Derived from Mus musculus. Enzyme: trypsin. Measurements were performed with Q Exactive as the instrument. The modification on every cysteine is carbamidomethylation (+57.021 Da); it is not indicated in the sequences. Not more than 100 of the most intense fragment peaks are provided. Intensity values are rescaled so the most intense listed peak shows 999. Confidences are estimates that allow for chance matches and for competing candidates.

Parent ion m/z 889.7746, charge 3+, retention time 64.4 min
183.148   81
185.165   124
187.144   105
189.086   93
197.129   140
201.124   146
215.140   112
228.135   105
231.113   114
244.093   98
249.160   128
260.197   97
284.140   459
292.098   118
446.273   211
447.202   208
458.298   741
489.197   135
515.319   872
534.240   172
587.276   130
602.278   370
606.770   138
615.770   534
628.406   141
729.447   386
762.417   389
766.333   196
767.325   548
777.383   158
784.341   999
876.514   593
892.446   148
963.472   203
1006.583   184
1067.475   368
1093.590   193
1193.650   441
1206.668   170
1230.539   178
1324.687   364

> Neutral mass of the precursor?
2666.302 Da, calculated as (m/z − 1.00728) × 3.

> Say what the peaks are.
260.20 y2 +IK, 458.30 y4 +PT, 515.32 y5 +G, 628.41 y6 +L, 729.45 y7 +T, 876.51 y8 +F, 1193.65 y11 +TSE, 1324.69 y12 +M, 784.34 b7, 1067.48 b9 +PW, 534.24 b9²⁺, 1230.54 b10 +Y, 615.77 b10²⁺, 249.16 y5-H2O²⁺, 766.33 b7-H2O, 767.33 b7-NH3, 606.77 b10-H2O²⁺, 187.14 int(TL-CO), 189.09 int(TS), 197.13 int(VP), 201.12 int(TV), 215.14 int(TL), 284.14 int(PW), 447.20 int(PWY)

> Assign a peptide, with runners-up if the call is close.
QGTHCTVPWYIMTSEFTLGPTIK
Confidence: 0.99

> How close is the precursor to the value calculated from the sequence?
Calculated m/z 889.7697 implies an error of +5.5 ppm.